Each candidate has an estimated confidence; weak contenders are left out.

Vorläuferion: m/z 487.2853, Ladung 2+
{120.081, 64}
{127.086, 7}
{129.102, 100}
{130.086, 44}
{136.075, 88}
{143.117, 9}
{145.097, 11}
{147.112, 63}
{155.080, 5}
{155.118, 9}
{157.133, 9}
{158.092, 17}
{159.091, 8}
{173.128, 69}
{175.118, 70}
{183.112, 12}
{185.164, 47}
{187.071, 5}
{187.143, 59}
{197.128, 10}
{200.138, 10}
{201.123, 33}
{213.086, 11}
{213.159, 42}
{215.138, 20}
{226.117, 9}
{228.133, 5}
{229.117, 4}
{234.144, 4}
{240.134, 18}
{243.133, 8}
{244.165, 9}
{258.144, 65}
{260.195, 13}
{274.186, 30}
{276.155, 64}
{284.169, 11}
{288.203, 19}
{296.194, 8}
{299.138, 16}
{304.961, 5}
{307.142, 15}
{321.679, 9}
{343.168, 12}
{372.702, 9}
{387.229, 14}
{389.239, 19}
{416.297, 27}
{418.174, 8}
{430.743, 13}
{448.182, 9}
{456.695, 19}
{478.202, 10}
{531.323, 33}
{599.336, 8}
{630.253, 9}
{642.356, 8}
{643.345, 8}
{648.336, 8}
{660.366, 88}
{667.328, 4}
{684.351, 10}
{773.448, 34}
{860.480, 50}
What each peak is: y5 at 660.37, y1 at 175.12, a2 at 173.13, y7 at 860.48, y6 at 773.45, b2 at 201.12, y4 at 531.32, y3 at 416.30, y2 at 288.20, y1-NH3 at 158.09, y6^2 at 387.23, y7^2 at 430.74, b2-H2O at 183.11, y5-H2O^2 at 321.68, y5-H2O at 642.36, b3-H2O at 296.19, y5-NH3 at 643.35
Possible peptides:
* LSIEDKIR (99%)
Modified residues: none
Elemental formula: C42H76N12O14
Calculated mass: 972.5604 Da
Precursor mass error: -4.5 ppm
Explained intensity: 33%
From protein: C-1-tetrahydrofolate synthase, cytoplasmic (Mthfd1, Q922D8)
Location: 820-827
Taxon: Mus musculus
Stretches of unproven order: none

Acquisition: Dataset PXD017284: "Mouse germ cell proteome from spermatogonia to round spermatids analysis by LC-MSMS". The sample derives from Mus musculus. Recorded for this sample: material: male germ cells; fraction: fraction 2. Digestion protease: trypsin. Instrument and fragmentation method: Q Exactive HF, HCD.